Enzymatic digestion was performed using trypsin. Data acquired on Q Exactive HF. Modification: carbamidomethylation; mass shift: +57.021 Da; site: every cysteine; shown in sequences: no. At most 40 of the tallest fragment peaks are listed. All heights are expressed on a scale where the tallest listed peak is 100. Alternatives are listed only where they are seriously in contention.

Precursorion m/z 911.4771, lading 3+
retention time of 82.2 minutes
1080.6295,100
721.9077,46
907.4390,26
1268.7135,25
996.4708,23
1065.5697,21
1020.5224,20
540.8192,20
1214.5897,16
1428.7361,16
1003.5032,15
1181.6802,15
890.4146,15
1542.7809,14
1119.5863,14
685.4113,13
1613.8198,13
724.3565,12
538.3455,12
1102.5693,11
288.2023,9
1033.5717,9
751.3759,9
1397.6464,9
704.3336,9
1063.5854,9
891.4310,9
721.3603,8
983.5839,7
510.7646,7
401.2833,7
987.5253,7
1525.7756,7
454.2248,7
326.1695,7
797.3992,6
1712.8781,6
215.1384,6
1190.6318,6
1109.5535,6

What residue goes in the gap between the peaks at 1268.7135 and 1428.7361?
The step is 160.0226; cysteine (C) with carbamidomethylation has residue mass 160.0306 and matches it.

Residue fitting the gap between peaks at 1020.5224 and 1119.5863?
The two peaks differ by 99.0639; this matches valine (V), residue mass 99.0684.

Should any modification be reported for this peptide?
No, none to report.

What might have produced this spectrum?
QLHDINWIVANCSTPANLFHILR
Confidence in the match: 99%

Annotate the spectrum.
y2 at 288.2023; y3 at 401.2833; b7++ at 454.2248; b8++ at 510.7646; y4 at 538.3455; y9++ at 540.8192; y5 at 685.4113; b6-NH3 at 704.3336; b6 at 721.3603; b7-NH3 at 890.4146; b7 at 907.4390; y8 at 983.5839; b8-NH3 at 1003.5032; b8 at 1020.5224; y9 at 1080.6295; b9-NH3 at 1102.5693; b9 at 1119.5863; y10 at 1181.6802; b10 at 1190.6318; b21-NH3++ at 1214.5897; y11 at 1268.7135; y12 at 1428.7361; y13 at 1542.7809; y14 at 1613.8198; y15 at 1712.8781